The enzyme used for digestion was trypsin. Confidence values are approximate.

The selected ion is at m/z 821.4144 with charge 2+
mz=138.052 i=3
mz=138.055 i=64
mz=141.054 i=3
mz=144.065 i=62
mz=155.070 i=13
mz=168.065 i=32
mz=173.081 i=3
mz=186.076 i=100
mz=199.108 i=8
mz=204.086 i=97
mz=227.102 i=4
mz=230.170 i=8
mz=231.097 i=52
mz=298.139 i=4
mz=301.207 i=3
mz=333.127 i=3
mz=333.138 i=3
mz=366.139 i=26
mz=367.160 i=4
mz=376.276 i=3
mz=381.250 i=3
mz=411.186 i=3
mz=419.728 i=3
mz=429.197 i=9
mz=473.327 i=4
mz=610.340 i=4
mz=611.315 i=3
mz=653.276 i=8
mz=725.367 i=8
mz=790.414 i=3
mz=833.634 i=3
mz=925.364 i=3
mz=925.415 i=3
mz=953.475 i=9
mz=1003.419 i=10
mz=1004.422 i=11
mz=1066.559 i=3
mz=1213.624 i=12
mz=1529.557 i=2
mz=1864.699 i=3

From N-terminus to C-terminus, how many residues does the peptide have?
A total of 13 residues.

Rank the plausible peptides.
[+229.1629]-APPDDLDLFPTPD (prob. 99%)

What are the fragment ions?
cleaved tag (230.170); y2 (231.097); b1 (301.207); y4-H2O (411.186); y4 (429.197); b4 (610.340); b5 (725.367); b7 (953.475); b8 (1066.559); b9 (1213.624)

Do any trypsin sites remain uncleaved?
It has none.

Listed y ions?
y2 and y4.

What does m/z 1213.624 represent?
At m/z 1213.624: b9, corresponding to the first 9 residues (APPDDLDLF), charge 1+.